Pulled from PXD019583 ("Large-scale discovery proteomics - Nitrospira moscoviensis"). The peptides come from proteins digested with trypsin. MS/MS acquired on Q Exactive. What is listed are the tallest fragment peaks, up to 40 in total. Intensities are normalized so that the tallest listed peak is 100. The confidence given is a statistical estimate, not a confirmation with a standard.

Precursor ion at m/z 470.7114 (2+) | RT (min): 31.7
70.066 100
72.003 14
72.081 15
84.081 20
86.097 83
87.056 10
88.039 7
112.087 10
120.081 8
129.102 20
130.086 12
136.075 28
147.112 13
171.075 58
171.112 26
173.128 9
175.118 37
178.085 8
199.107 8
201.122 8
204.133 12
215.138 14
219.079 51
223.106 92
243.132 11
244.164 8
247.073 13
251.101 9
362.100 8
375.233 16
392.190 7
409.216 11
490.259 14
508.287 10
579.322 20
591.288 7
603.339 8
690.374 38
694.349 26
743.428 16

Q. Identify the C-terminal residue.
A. Arginine (R).

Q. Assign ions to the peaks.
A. 219.079 -> a2; 175.118 -> y1; 136.075 -> imm Y; 694.349 -> y6; 579.322 -> y5; 72.081 -> imm V; 247.073 -> b2; 409.216 -> y3; 112.087 -> imm R-NH3; 508.287 -> y4; 362.100 -> b3; 88.039 -> a1; 392.190 -> y3-NH3

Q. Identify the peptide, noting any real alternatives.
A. DMDAVYAR [99%]

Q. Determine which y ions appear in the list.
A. y1, y3, y4, y5 and y6.